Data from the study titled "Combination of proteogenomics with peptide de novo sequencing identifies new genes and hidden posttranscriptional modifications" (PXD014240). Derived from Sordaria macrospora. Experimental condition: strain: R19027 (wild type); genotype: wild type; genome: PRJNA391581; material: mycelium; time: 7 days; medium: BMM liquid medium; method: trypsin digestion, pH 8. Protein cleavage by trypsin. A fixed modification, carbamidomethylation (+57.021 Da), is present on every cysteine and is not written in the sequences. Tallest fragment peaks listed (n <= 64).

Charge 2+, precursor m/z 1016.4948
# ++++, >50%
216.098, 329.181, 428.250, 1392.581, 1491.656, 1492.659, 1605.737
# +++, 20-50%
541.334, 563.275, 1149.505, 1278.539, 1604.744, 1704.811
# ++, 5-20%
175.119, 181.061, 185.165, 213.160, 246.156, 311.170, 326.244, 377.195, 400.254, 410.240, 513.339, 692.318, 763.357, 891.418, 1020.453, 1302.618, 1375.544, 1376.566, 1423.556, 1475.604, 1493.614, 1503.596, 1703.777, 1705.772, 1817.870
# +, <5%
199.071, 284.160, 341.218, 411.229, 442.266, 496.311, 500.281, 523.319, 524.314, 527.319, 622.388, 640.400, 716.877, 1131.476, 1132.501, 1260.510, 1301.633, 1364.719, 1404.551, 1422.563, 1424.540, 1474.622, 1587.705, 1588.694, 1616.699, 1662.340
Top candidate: SQIVIVNEEEQAEWMAR - very strong
Monoisotopic mass: 2030.9731 Da
Mass error: +0.9 ppm
Measured neutral mass: 2030.975 Da
Fragment matches:
175.119  y1
185.165  int(IV-CO)
199.071  b2-NH3
213.160  int(IV)
216.098  b2
246.156  y2
311.170  b3-H2O
326.244  int(IVI)
329.181  b3
341.218  int(QIV)
377.195  y3
400.254  a4
410.240  b4-H2O
411.229  b4-NH3
428.250  b4
513.339  a5
523.319  b5-H2O
524.314  b5-NH3
541.334  b5
563.275  y4
622.388  b6-H2O
640.400  b6
692.318  y5
763.357  y6
891.418  y7
1020.453  y8
1131.476  y9-H2O
1149.505  y9
1278.539  y10
1375.544  y11-NH3
1392.581  y11
1474.622  y12-NH3
1491.656  y12
1492.659  y12 iso1
1587.705  y13-NH3
1604.744  y13